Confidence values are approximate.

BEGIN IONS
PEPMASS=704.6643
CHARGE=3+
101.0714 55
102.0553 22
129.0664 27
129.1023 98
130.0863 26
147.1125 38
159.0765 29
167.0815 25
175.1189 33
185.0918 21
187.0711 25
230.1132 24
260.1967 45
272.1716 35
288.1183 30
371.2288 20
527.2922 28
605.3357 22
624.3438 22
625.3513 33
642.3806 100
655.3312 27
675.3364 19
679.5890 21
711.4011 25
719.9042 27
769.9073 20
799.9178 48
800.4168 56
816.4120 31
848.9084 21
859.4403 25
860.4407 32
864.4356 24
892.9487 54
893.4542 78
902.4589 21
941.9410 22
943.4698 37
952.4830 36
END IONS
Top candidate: GATGEC[+57.0215]NISERKS[+79.9663]PGVEIK
Estimated confidence: 85%
Lower-ranked matches: GATGEC[+57.0215]NIS[+79.9663]ERKSPGVEIK (confidence 15%)
The fragments leave the site open.
PTMs: carbamidomethylation on C6 and phosphorylation on S13; Monoisotopic mass: 2110.9718 Da; Precursor mass error: -0.4 ppm; Source protein: BTB/POZ domain-containing protein KCTD3 (KCTD3, Q9Y597); Location: 699-717
Interpreted peaks for the first candidate: y6 at 642.3806; y1-H2O at 129.1023; y16-H3PO4^2+ iso1 at 893.4542; y14-H3PO4^2+ iso1 at 800.4168; a2 at 101.0714; y16-H3PO4^2+ at 892.9487; y14-H3PO4^2+ at 799.9178; y2 at 260.1967; y1 at 147.1125; y17-H3PO4^2+ at 943.4698; y6-NH3 at 625.3513; int. TGE at 288.1183; int. TG at 159.0765; b2 at 129.0664; y11^2+ at 655.3312; y13-H3PO4^2+ at 719.9042; y1-NH3 at 130.0863; int. GE at 187.0711; y7-H3PO4 at 711.4011; b3 at 230.1132; y15-H3PO4^2+ at 864.4356; y16^2+ at 941.9410; immonium E at 102.0553; y14^2+ at 848.9084; y3-H2O at 371.2288

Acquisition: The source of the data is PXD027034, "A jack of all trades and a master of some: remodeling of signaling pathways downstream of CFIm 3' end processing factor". Taxon: Homo sapiens. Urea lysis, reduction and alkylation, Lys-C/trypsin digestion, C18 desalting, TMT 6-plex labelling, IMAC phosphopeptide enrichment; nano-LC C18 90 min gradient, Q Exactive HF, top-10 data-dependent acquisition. Acquired on Q Exactive HF.